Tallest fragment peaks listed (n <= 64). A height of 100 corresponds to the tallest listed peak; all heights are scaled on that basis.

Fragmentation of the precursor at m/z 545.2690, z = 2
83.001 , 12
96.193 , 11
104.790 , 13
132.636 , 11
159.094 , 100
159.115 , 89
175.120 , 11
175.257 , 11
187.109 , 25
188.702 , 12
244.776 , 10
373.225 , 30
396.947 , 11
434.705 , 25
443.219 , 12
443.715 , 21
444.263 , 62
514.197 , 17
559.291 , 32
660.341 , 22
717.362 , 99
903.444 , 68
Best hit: SVWGTDAPTR [near certain]
Intensity explained: 81%
Bond coverage: 7 of 9
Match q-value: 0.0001
What each peak is: 159.094 is imm. W | 159.115 is a2 | 175.120 is y1 | 187.109 is b2 | 373.225 is y3 | 443.219 is y8-18^2 | 443.715 is y8-17^2 | 444.263 is y4 | 559.291 is y5 | 660.341 is y6 | 717.362 is y7 | 903.444 is y8

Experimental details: organism=Arabidopsis thaliana. Experimental condition: material: seedlings; time: 1 week old; genotype: wild type; treatment: GFP-Trap pull-down; extract: GFP-Trap immunoprecipitate, on-bead digest. The protease here was trypsin. Spectra from Orbitrap Eclipse, fragmentation method HCD.